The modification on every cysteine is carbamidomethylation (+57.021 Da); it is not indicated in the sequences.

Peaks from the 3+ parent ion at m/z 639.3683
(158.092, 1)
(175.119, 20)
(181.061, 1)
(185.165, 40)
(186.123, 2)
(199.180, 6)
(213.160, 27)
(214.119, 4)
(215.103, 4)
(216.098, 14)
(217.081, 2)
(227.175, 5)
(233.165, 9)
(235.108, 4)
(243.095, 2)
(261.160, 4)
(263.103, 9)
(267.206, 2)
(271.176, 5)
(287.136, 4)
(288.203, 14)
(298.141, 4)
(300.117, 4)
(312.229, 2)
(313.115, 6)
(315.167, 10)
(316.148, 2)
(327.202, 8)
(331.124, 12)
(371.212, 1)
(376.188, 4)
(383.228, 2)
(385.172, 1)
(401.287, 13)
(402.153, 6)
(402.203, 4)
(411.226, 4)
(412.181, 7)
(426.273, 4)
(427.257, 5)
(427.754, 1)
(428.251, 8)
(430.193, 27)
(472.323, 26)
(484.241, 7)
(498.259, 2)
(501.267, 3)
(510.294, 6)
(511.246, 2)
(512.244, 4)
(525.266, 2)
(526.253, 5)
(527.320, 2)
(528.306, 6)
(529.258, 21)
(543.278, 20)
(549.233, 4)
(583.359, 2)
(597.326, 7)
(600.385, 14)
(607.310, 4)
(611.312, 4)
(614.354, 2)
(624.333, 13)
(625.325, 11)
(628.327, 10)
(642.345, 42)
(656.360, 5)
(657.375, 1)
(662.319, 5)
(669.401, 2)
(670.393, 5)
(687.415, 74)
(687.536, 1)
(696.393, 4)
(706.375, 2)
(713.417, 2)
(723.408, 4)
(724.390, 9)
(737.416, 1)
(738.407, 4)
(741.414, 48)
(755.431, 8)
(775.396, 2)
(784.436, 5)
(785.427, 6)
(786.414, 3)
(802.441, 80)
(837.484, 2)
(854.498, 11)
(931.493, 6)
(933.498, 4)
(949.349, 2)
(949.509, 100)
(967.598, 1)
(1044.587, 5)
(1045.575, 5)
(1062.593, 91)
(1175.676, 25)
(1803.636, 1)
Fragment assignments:
| m/z | ion |
|---|---|
| 175.119 | y1+ |
| 288.203 | y2+ |
| 401.287 | y3+ |
| 472.323 | y4+ |
| 600.385 | y5+ |
| 687.415 | y6+ |
| 802.441 | y7+ |
| 949.509 | y8+ |
| 1062.593 | y9+ |
| 1175.676 | y10+ |
| 213.160 | b2+ |
| 312.229 | b3+ |
| 427.257 | b4+ |
| 528.306 | b5+ |
| 642.345 | b6+ |
| 741.414 | b7+ |
| 854.498 | b8+ |
| 158.092 | y1-NH3+ |
| 271.176 | y2-NH3+ |
| 583.359 | y5-NH3+ |
| 669.401 | y6-H2O+ |
| 670.393 | y6-NH3+ |
| 784.436 | y7-H2O+ |
| 931.493 | y8-H2O+ |
| 1044.587 | y9-H2O+ |
| 1045.575 | y9-NH3+ |
| 510.294 | b5-H2O+ |
| 624.333 | b6-H2O+ |
| 625.325 | b6-NH3+ |
| 723.408 | b7-H2O+ |
| 724.390 | b7-NH3+ |
| 185.165 | a2+ |
| 614.354 | a6+ |
| 713.417 | a7+ |
| 186.123 | NV-CO internal |
| 199.180 | IL-CO internal |
| 214.119 | NV internal |
| 215.103 | VD internal |
| 216.098 | TN internal |
| 217.081 | DT internal |
| 227.175 | IL internal |
| 233.165 | LF-CO internal |
| 235.108 | FD-CO internal |
| 261.160 | LF internal |
| 263.103 | FD internal |
| 287.136 | SQA internal |
| 298.141 | VDT-H2O internal |
| 313.115 | DTN-H2O internal |
| 315.167 | TNV internal |
| 316.148 | VDT internal |
| 327.202 | NVI internal |
| 331.124 | DTN internal |
| 376.188 | LFD internal |
| 426.273 | QAIL internal |
| 428.251 | TNVI internal |
| 430.193 | VDTN internal |
Likeliest peptide: IVVDTNVILFDSQAILR
Confidence in the match: secure, 99%
Close rivals: none found
Formula: C87H146N22O26 | Calculated monoisotopic mass: 1915.0779 Da | Mass error: +2.7 ppm | Backbone bonds with an ion: 15 of 16 | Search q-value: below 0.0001 | Observed mass: 1915.083 Da

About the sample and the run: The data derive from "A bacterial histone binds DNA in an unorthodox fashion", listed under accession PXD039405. Experimental condition: organism: Bdellovibrio bacteriovorus; material: cells; extract: whole cell extract; method: Q Exactive, HCD, 120 min gradient. The digest was prepared with trypsin. Fragmentation was carried out by HCD.